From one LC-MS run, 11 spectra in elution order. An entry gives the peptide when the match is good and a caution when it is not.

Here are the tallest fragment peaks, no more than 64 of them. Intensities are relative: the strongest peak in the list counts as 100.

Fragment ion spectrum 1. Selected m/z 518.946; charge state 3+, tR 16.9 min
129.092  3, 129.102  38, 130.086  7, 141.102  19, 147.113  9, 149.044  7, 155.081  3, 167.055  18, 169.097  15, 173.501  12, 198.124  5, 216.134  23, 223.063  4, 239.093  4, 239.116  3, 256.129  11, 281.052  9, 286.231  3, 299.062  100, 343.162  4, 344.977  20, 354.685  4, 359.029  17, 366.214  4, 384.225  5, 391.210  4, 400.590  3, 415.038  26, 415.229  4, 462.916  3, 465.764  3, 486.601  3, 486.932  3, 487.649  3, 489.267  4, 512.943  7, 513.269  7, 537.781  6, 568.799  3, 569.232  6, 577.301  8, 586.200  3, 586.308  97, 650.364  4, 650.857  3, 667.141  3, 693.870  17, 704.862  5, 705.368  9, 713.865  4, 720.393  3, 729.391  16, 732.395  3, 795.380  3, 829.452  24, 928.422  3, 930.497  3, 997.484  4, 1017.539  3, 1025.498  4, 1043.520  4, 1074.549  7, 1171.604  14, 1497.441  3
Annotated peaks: 129.102 [y1-H2O] | 130.086 [y1-NH3] | 141.102 [a2] | 147.113 [y1] | 155.081 [int(PG)] | 169.097 [b2] | 198.124 [int(SK-H2O)] | 216.134 [int(SK)] | 256.129 [b3] | 343.162 [int(PGST)] | 354.685 [b8-H2O(2+)] | 366.214 [b4-H2O] | 384.225 [b4] | 415.229 [y8(2+)] | 462.916 [y14(3+)] | 489.267 [y5] | 512.943 [prec-H2O(3+)] | 513.269 [prec-NH3(3+)] | 537.781 [y11(2+)] | 577.301 [y12-H2O(2+)] | 586.308 [y12(2+)] | 693.870 [y14(2+)] | 704.862 [b15(2+)] | 705.368 [b15(2+) iso1] | 720.393 [y15-H2O(2+)] | 729.391 [y15(2+)] | 732.395 [y7] | 829.452 [y8] | 930.497 [y9] | 1017.539 [y10] | 1074.549 [y11] | 1171.604 [y12]
Peptide matches:
1. PASKPGSTPSRPSSAK, 0.99
Chemical formula: C65H111N21O23
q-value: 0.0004
Taxon: Mus musculus

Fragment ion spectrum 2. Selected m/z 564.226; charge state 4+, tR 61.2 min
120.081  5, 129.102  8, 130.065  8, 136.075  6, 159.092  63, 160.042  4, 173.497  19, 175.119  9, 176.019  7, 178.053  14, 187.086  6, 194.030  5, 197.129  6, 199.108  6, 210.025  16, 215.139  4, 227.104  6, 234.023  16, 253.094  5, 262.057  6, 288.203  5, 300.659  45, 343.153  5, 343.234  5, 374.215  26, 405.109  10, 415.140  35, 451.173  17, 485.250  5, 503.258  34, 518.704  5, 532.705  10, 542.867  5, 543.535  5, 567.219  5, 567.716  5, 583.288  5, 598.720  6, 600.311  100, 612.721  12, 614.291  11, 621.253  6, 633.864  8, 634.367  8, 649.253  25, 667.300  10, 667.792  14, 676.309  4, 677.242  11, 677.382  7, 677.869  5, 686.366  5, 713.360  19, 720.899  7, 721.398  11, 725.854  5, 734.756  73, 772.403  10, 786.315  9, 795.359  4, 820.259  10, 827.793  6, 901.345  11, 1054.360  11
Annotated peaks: 136.075 [immonium Y] | 159.092 [immonium W] | 175.119 [y1] | 199.108 [int(PE-CO)] | 227.104 [int(PE)] | 253.094 [int(HD)] | 300.659 [y5(2+)] | 374.215 [y3] | 405.109 [int(C[+57.0215]ED)] | 415.140 [b3] | 451.173 [b7(2+)] | 485.250 [y4-H2O] | 503.258 [y4] | 532.705 [b8(2+)] | 583.288 [y5-NH3] | 600.311 [y5] | 612.721 [b9(2+)] | 621.253 [a5] | 649.253 [b5] | 677.242 [b10(2+)] | 734.756 [b11(2+)] | 786.315 [b6] | 827.793 [b12(2+)] | 901.345 [b7]
Peptide matches:
1. C[+39.9949]RDPHHDYC[+57.0215]EDWPEAQR, 0.70

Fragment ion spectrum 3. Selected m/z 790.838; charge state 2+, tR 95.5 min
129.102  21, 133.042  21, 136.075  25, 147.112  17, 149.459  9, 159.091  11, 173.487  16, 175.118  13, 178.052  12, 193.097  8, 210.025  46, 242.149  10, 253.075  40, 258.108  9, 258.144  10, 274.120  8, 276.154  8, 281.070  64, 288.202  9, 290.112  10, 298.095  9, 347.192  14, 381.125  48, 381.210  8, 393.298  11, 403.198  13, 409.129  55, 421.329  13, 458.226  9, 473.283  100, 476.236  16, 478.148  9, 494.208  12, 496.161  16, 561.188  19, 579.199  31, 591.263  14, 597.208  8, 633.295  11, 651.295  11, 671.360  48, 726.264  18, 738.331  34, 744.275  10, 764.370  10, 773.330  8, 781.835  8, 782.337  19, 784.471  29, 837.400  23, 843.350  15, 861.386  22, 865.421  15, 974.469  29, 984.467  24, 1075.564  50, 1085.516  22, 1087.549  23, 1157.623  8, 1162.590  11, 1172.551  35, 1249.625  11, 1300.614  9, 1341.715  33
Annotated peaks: 129.102 [y1-H2O] | 147.112 [y1] | 253.075 [a2] | 258.144 [y2-H2O] | 276.154 [y2] | 281.070 [b2] | 347.192 [y3] | 409.129 [b3] | 458.226 [y4-H2O] | 476.236 [y4] | 478.148 [b4-H2O] | 496.161 [b4] | 579.199 [b5-H2O] | 591.263 [y5] | 597.208 [b5] | 726.264 [b6-H2O] | 738.331 [y6] | 744.275 [b6] | 781.835 [prec-H2O(2+)] | 837.400 [y7] | 843.350 [b7] | 984.467 [y8] | 1085.516 [y9] | 1172.551 [y10] | 1300.614 [y11]
Peptide matches:
1. C[+39.9949]HQSTFVFDEAEK, 0.75

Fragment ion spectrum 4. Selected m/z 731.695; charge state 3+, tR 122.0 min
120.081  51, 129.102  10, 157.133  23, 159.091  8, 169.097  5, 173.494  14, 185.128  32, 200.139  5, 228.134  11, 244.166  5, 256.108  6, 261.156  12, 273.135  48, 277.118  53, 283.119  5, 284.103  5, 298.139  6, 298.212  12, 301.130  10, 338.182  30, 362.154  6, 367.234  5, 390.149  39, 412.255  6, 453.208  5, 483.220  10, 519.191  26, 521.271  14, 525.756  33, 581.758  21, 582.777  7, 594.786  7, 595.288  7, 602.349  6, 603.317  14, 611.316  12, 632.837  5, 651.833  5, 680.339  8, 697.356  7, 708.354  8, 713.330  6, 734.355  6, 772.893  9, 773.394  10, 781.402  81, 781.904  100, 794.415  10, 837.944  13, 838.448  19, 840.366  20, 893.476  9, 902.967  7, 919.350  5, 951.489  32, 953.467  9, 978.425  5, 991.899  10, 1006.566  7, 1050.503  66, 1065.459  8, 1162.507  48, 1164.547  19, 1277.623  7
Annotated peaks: -
Peptide matches: not identified

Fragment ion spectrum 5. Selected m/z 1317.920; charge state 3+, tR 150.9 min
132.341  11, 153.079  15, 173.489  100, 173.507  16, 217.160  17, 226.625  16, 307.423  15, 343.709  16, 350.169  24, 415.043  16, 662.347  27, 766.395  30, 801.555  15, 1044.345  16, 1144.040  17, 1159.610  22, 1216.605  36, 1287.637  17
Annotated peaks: 350.169 [b3] | 662.347 [y6] | 766.395 [y15(2+)] | 1159.610 [y11] | 1216.605 [y12] | 1287.637 [y13]
Peptide matches:
1. SVYLQEFQDKGDAEDGDEYDDPFAGPADTISLASER with an M+1 precursor, 0.60

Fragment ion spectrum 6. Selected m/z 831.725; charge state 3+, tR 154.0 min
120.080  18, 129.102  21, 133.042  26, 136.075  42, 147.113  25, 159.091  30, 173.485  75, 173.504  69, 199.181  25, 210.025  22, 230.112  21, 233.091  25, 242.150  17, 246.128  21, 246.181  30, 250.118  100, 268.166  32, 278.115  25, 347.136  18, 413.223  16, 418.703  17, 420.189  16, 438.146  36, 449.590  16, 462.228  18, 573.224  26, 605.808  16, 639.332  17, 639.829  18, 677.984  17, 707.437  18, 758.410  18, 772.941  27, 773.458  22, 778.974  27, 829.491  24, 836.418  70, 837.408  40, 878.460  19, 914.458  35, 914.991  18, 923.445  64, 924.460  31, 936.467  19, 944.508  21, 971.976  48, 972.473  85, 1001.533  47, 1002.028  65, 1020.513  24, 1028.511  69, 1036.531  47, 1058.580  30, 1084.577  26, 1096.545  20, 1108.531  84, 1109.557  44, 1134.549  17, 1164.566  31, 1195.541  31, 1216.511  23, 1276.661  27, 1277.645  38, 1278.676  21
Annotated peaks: 129.102 [y1-H2O] | 133.042 [immonium C(cam)] | 136.075 [immonium Y] | 147.113 [y1] | 246.181 [y2] | 250.118 [a2] | 278.115 [b2] | 438.146 [b3] | 462.228 [y8(2+)] | 639.332 [y11(2+)] | 639.829 [y11(2+) iso1] | 836.418 [y7] | 914.458 [y16(2+)] | 923.445 [y8] | 971.976 [y17(2+)] | 972.473 [y17(2+) iso1] | 1028.511 [y18(2+)] | 1036.531 [y9] | 1108.531 [y19(2+)] | 1216.511 [b10]
Peptide matches:
1. NYC[+57.0215]IDSLEQAIQLSPDNTYVK and a sodium ion in place of a proton (+21.982 Da), position not fixed by the fragments, 0.90
Taxon: Mus musculus

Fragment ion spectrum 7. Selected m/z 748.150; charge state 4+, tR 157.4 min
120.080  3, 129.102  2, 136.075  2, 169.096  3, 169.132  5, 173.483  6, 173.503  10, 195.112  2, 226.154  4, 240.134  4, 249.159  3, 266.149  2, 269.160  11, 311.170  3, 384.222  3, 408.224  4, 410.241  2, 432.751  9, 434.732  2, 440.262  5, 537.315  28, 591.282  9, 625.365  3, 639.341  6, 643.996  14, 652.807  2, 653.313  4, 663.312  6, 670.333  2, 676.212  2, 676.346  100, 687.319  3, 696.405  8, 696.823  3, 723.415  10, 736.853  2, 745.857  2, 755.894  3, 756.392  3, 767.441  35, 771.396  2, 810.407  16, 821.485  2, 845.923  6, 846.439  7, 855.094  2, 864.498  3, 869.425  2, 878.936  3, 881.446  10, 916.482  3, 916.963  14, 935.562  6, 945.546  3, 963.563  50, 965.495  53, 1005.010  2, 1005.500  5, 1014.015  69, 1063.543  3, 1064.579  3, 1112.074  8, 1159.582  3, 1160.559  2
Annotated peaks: 120.080 [immonium F] | 169.096 [int(PA)] | 195.112 [int(PP)] | 226.154 [b2] | 240.134 [int(PAA)] | 266.149 [int(PPA)] | 269.160 [y5(2+)] | 311.170 [int(PAAA)] | 384.222 [b9(2+)] | 408.224 [b5-NH3] | 410.241 [int(PAAGL)] | 432.751 [b10(2+)] | 440.262 [y4] | 537.315 [y5] | 591.282 [y11(2+)] | 625.365 [b7] | 696.405 [b8] | 696.823 [y13-NH3(2+)] | 723.415 [y7] | 767.441 [b9] | 810.407 [y15(2+)] | 845.923 [y16(2+)] | 864.498 [b10] | 881.446 [y17(2+)] | 916.963 [y18(2+)] | 935.562 [a11] | 945.546 [b11-H2O] | 963.563 [b11] | 965.495 [y19(2+)] | 1005.010 [y20-H2O(2+)] | 1005.500 [y20-NH3(2+)] | 1014.015 [y20(2+)] | 1063.543 [y21(2+)] | 1112.074 [y22(2+)]
Peptide matches:
1. KPAAGLSAAPVPPAAAPLLDFSSDSVPPAPR + a sodium ion in place of a proton (+21.982 Da) (site open), 0.90
Taxon: Mus musculus

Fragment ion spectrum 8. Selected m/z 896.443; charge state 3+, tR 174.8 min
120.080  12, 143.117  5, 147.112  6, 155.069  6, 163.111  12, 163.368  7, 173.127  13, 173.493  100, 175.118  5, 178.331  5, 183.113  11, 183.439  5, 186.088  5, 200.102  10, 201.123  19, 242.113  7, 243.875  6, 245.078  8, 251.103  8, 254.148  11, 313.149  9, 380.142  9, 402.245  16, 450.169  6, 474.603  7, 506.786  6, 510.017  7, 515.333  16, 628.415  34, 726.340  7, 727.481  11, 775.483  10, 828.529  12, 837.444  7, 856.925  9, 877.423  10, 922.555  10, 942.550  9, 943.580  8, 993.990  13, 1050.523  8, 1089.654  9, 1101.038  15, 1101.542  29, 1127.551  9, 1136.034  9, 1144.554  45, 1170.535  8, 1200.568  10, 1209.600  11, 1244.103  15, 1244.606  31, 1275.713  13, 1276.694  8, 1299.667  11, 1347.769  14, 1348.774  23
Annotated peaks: 120.080 [immonium F] | 173.127 [a2] | 175.118 [y1] | 183.113 [b2-H2O] | 201.123 [b2] | 254.148 [b3-H2O] | 402.245 [y4] | 515.333 [y5] | 628.415 [y6] | 727.481 [y7] | 828.529 [y8] | 1050.523 [y19(2+)] | 1089.654 [y10] | 1101.038 [y20(2+)] | 1101.542 [y20(2+) iso1] | 1136.034 [y21-NH3(2+)] | 1144.554 [y21(2+)] | 1244.103 [y23(2+)] | 1244.606 [y23(2+) iso1] | 1275.713 [y12]
Peptide matches:
1. VTAQSTNSEETIEGEFNTVLLAVGR + a sodium ion in place of a proton (+21.982 Da) (site open), 0.90
Taxon: Mus musculus

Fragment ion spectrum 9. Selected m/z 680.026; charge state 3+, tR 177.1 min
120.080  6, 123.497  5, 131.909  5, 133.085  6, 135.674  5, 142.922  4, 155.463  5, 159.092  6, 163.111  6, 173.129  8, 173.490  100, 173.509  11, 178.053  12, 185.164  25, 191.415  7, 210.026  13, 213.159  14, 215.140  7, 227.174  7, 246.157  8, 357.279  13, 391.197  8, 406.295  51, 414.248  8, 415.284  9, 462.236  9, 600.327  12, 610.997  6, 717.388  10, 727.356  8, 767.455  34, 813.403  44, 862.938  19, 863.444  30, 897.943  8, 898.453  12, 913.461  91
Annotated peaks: 185.164 [a2] | 213.159 [b2] | 246.157 [y2] | 717.388 [y7] | 727.356 [y13(2+)] | 813.403 [y15(2+)] | 862.938 [y16(2+)] | 863.444 [y16(2+) iso1] | 913.461 [y17(2+)]
Peptide matches:
1. VLTVTAVQENLMSALAEAR + a sodium ion in place of a proton (+21.982 Da) (site open), 0.40

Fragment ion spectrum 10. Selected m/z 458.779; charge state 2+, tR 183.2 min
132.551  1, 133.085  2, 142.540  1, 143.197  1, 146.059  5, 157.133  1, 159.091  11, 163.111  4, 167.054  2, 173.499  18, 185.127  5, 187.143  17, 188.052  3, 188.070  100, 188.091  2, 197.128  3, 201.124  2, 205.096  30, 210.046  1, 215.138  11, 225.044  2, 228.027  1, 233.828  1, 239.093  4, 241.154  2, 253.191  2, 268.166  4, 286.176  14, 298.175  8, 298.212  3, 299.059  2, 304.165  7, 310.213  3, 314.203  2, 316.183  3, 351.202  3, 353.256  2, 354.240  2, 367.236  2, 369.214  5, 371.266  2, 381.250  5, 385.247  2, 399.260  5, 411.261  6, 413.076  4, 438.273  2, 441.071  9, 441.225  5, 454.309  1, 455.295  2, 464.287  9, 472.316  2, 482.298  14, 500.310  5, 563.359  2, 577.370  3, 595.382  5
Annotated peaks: 159.091 [immonium W] | 187.143 [a2] | 197.128 [b2-H2O] | 205.096 [y1] | 215.138 [b2] | 268.166 [int(TLA-H2O)] | 286.176 [int(TLA)] | 298.175 [b3-H2O] | 298.212 [int(LAL)] | 304.165 [y2] | 316.183 [b3] | 399.260 [int(LTLA)] | 411.261 [b4-H2O] | 482.298 [b5-H2O] | 500.310 [b5] | 595.382 [b6-H2O]
Peptide matches:
1. TLTLALVW, 0.98
Chemical formula: C45H73N9O11
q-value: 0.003

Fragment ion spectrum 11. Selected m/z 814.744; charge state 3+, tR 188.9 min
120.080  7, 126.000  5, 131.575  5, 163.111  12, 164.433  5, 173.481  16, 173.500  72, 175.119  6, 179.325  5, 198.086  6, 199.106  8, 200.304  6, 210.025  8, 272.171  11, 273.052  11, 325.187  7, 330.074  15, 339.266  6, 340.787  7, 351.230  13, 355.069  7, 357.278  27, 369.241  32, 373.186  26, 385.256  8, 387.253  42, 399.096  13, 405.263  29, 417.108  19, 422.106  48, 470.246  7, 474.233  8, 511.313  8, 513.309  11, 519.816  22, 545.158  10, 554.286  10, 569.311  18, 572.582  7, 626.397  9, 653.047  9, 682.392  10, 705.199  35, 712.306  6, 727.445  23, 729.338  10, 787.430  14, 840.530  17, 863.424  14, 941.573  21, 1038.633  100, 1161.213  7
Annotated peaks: 120.080 [immonium F] | 175.119 [y1] | 199.106 [int(PT)] | 272.171 [y2] | 273.052 [b2] | 330.074 [b3] | 373.186 [int(PFQ)] | 385.256 [y3] | 399.096 [b4-H2O] | 417.108 [b4] | 511.313 [y9-NH3(2+)] | 513.309 [y4] | 519.816 [y9(2+)] | 545.158 [b5] | 626.397 [y5] | 705.199 [b6] | 727.445 [y6] | 840.530 [y7] | 941.573 [y8] | 1038.633 [y9]
Peptide matches:
1. C[+39.9949]EGSQC[+57.0215]PFQLTLPTLTIQLPR, 0.75

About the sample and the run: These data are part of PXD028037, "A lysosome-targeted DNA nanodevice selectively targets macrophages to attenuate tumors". The sample was taken from Mus musculus. enzyme=trypsin. Acquisition details: instrument Orbitrap Fusion Lumos, fragmentation HCD.